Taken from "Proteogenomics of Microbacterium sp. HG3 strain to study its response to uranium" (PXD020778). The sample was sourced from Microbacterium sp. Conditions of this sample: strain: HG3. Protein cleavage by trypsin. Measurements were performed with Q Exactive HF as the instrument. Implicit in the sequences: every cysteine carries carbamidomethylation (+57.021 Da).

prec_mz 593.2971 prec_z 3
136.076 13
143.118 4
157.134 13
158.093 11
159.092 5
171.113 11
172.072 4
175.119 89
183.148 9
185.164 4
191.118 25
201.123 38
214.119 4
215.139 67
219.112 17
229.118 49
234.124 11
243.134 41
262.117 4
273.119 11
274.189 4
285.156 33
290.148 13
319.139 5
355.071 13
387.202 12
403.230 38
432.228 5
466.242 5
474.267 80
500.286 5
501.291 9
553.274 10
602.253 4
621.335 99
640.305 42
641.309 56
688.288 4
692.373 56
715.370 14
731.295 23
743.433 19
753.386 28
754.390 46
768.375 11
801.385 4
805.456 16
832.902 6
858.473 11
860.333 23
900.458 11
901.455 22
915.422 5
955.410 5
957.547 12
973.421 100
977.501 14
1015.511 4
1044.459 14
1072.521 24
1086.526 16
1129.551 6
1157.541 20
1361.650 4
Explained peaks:
175.119: y1
290.148: y2
403.230: y3
474.267: y4
621.335: y5
692.373: y6
805.456: y7
977.501: y9
768.375: y14(2+)
832.902: y15(2+)
243.134: b2
973.421: b9
1157.541: b11
158.093: y1-17
273.119: y2-17
955.410: b9-18
215.139: a2
1129.551: a11
191.118: AF-28 internal
201.123: DL-28 internal
219.112: AF internal
229.118: DL internal
Assignment: IEEGRTDGDLAFAIDR (confidence 55%) / IEDGRTEGDLAFAIDR (confidence 35%)
More than one peptide fits the precursor and some of the fragments.